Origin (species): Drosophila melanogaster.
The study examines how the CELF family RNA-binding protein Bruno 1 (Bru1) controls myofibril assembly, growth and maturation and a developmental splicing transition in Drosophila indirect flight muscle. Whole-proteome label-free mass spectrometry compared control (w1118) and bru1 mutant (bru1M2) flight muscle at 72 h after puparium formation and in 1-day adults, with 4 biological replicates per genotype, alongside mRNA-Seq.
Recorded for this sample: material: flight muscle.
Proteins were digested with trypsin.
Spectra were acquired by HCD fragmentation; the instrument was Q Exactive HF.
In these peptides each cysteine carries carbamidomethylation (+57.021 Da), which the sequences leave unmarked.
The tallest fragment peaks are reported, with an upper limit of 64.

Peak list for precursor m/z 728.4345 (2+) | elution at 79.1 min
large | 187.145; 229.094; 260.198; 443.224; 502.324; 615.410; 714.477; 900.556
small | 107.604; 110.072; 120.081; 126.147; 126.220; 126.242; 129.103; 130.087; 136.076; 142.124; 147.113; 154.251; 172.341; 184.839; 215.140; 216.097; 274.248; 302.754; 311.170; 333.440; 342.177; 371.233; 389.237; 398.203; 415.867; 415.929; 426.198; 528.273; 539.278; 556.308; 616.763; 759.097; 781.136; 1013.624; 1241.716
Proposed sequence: LTNNIWVLLELK
ID confidence: 99%
Modified residues: none
Elemental formula: C69H114N16O18
Calculated mass: 1454.8497 Da
Mass error: +3.3 ppm
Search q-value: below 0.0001
Taxon: Drosophila melanogaster
Measured neutral mass: 1454.854 Da
Fragment ions:
| m/z | ion |
|---|---|
| 129.10 | y(1)-H2O |
| 130.09 | y(1)-NH3 |
| 147.11 | y(1) |
| 187.15 | a(2) |
| 215.14 | b(2) |
| 216.10 | internal TN |
| 229.09 | internal NN |
| 260.20 | y(2) |
| 311.17 | b(3)-H2O |
| 342.18 | internal NNI |
| 371.23 | y(3)-H2O |
| 389.24 | y(3) |
| 426.20 | b(4)-NH3 |
| 443.22 | b(4) |
| 502.32 | y(4) |
| 539.28 | b(5)-NH3 |
| 556.31 | b(5) |
| 615.41 | y(5) |
| 714.48 | y(6) |
| 900.56 | y(7) |
| 1013.62 | y(8) |
| 1241.72 | y(10) |